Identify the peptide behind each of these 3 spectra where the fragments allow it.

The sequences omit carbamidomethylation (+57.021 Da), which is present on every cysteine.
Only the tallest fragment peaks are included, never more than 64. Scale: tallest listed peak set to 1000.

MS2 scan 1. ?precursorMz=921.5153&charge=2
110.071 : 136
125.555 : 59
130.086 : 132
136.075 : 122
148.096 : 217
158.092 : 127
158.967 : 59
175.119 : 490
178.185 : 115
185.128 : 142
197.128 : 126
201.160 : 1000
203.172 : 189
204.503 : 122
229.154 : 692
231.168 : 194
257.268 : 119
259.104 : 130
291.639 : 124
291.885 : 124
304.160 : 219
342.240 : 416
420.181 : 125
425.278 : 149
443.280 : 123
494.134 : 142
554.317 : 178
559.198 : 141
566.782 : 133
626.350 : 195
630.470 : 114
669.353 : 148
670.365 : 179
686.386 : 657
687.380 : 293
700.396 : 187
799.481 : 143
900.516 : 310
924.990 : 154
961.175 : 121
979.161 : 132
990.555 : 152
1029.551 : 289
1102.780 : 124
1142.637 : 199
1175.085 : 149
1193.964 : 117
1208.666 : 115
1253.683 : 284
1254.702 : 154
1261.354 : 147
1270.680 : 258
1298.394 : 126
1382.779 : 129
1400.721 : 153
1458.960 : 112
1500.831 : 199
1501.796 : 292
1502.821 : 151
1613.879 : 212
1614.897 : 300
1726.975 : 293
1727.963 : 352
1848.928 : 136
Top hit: (me2)-SILTEQLETIPK(me2)EER, fairly high, 90%
Fragment matches:
175.12	y1
304.16	y2
686.39	y5
799.48	y6
900.52	y7
1029.55	y8
1142.64	y9
1270.68	y10
1613.88	y13
1726.98	y14
229.15	b2
342.24	b3
443.28	b4
700.40	b6
1253.68	b11
158.09	y1-NH3
669.35	y5-NH3
425.28	b4-H2O
554.32	b5-H2O
201.16	a2

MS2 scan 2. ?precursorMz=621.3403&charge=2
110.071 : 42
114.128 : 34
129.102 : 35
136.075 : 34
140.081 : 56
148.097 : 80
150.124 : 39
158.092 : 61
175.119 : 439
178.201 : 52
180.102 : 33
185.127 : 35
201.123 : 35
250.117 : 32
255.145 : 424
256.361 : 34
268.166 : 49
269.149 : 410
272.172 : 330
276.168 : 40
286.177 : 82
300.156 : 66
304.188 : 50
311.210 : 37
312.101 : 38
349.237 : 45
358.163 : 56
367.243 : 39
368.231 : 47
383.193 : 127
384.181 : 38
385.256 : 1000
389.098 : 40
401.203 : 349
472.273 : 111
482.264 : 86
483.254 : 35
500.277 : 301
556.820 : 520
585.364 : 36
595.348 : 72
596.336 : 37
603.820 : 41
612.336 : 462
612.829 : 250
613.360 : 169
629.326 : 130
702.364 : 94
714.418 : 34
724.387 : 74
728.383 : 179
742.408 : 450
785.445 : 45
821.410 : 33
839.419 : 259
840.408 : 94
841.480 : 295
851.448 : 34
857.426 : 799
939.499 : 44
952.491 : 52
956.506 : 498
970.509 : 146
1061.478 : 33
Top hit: EK(me2)DVLEDIPR, fairly high, 90%
Fragment matches:
175.12	y1
272.17	y2
385.26	y3
629.33	y5
841.48	y7
956.51	y8
556.82	y9(2+)
286.18	b2
401.20	b3
500.28	b4
613.36	b5
857.43	b7
970.51	b8
158.09	y1-NH3
255.15	y2-NH3
367.24	y3-H2O
368.23	y3-NH3
268.17	b2-H2O
269.15	b2-NH3
383.19	b3-H2O
384.18	b3-NH3
482.26	b4-H2O
595.35	b5-H2O
724.39	b6-H2O
839.42	b7-H2O
952.49	b8-H2O
585.36	a5
612.34	prec-H2O(2+)
612.83	prec-NH3(2+)
358.16	int. LED

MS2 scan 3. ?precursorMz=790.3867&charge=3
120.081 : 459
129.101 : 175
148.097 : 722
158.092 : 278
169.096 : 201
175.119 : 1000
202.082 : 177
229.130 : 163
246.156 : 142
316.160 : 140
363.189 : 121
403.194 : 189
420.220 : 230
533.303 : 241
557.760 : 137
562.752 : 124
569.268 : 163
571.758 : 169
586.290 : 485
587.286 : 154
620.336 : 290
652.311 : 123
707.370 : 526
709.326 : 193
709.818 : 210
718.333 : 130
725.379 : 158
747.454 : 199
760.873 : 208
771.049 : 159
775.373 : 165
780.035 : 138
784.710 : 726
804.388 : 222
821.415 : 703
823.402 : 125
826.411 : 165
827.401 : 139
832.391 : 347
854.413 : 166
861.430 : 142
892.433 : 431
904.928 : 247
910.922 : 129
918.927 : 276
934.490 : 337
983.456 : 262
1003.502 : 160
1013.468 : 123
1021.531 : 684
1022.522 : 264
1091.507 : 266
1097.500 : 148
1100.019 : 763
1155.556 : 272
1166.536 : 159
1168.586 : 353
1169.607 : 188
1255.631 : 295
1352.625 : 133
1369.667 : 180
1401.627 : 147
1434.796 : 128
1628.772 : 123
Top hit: R(me)GVSGDREENSFSLNSSISSAR, medium, 75% or RGVSGD(me)REENSFSLNSSISSAR, very low, 15%
Fragment matches (first sequence):
175.12	y1
246.16	y2
420.22	y4
533.30	y5
620.34	y6
707.37	y7
821.42	y8
934.49	y9
1021.53	y10
1168.59	y11
1255.63	y12
1369.67	y13
892.43	y16(2+)
1100.02	y21(2+)
586.29	b6
557.76	b10(2+)
718.33	b13(2+)
918.93	b17(2+)
158.09	y1-NH3
229.13	y2-NH3
316.16	y3-NH3
403.19	y4-NH3
804.39	y8-NH3
1003.50	y10-H2O
1352.63	y13-NH3
1013.47	y19-NH3(2+)
1091.51	y21-NH3(2+)
569.27	b6-NH3
725.38	b7-NH3
363.19	b7-NH3(2+)
854.41	b8-NH3
983.46	b9-NH3
1097.50	b10-NH3
709.33	b13-H2O(2+)
709.82	b13-NH3(2+)
784.71	prec-NH3(3+)
202.08	int. NS
120.08	Imm-F

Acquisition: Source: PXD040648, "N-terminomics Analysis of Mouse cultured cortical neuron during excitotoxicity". This one is from Mus musculus. The sample was digested using trypsin. Spectra were acquired by HCD fragmentation; the instrument was LTQ Orbitrap.